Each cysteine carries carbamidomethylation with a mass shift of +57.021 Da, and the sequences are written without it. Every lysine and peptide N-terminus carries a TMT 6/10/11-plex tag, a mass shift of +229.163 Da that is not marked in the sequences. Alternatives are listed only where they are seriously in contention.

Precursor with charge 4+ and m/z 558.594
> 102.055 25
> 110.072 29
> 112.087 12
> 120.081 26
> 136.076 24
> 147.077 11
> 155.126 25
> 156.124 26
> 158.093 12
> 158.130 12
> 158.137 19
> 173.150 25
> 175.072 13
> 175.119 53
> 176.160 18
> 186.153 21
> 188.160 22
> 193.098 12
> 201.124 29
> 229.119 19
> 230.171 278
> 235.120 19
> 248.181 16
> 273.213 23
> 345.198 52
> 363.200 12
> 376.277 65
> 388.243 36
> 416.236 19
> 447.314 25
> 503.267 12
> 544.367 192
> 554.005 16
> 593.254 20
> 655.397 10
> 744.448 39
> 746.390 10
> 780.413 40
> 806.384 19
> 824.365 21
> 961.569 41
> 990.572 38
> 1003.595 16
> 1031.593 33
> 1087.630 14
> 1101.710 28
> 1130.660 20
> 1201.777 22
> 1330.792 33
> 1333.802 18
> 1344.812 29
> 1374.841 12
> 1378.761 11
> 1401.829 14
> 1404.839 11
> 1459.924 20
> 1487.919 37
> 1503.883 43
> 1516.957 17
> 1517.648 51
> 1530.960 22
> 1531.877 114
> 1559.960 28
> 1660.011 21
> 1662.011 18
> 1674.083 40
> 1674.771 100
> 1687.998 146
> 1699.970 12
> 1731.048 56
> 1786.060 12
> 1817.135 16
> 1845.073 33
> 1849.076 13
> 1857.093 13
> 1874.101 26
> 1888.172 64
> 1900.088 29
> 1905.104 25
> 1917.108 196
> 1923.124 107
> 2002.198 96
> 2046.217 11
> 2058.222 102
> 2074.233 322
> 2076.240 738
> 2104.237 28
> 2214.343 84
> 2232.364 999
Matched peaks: 376.277 is y1, 447.314 is y2, 544.367 is y3, 744.448 is y5, 1101.710 is y6, 345.198 is b1, 416.236 is b2, 503.267 is b3, 1031.593 is b6, 1130.660 is b7, 1487.919 is b8, 1687.998 is b10, 655.397 is y4-H2O, 388.243 is a2, 1003.595 is a6, 1459.924 is a8, 1660.011 is a10, 102.055 is E immonium, 230.171 is tag ion
Peptide: DASGNKVKAEPAK (prob. 90%)
Chemical formula: C87[13C]16H175N21[15N]4O28; Share of listed intensity explained: 20%; Bonds covered: 9 of 12; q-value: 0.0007; From protein: Phosphoglycerate kinase 1 (PGK1, P00558); Location: 134-146; Taxon: Homo sapiens; Precursor neutral mass: 2230.347 Da; Residues whose order the peaks leave open: G4-K6, A9-E10

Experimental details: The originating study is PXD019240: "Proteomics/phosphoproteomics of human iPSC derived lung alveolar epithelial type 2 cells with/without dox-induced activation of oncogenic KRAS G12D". The sample was prepared from Homo sapiens. Conditions of this sample: strain: iPSC line with NKX2-1 GFP and SFTPC tdTomato reporters; material: iPSC-derived alveolar epithelial type 2 cells; genotype: doxycycline-inducible KRAS G12D in AAVS1; extract: whole proteome; tmt mix: doxycycline vs vehicle. The peptides result from digestion with trypsin. Mass spectrometer used: Q Exactive HF-X. The peak lists were processed by MaxQuant, which moves fragments of known charge to their 1+ m/z.